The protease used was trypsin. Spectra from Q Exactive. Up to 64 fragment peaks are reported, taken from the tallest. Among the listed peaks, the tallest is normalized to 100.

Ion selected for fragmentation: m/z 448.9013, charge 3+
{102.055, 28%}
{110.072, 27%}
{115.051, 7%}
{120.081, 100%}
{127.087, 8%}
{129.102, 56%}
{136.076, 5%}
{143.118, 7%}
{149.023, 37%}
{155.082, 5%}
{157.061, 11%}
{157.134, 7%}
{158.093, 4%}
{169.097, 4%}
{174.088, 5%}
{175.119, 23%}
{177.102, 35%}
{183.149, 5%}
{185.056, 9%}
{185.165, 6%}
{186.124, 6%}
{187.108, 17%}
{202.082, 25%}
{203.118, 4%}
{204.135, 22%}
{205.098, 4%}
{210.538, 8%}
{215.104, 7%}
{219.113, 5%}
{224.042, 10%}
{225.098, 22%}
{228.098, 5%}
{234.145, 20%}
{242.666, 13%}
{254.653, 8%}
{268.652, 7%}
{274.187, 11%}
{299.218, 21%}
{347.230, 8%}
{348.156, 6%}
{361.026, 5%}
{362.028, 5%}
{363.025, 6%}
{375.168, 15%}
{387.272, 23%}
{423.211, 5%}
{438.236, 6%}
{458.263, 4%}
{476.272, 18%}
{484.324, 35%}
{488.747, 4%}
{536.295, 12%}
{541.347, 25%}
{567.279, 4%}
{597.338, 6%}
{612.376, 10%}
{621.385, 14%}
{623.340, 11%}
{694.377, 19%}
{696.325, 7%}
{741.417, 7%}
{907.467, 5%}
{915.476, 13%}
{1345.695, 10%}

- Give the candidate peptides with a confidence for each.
  HRELLEESFGK 99%

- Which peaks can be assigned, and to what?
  {"y2": 204.135, "y4": 438.236, "y5": 567.279, "y6": 696.325, "b3": 423.211, "b4": 536.295, "b4^2+": 268.652, "b7": 907.467, "y1-H2O": 129.102, "y2-H2O": 186.124, "y2-NH3": 187.108, "b8-H2O^2+": 488.747, "Imm-E": 102.055, "Imm-H": 110.072, "Imm-F": 120.081}

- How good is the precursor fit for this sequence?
  Referenced to the computed m/z of 448.9017, the error is -1.0 ppm.

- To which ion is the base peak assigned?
  The peak at m/z 120.081 comes from Imm-F, that is, the immonium ion of phenylalanine.

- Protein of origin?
  Uncharacterized protein YrhO (yrhO, O05405), residues 244 to 254.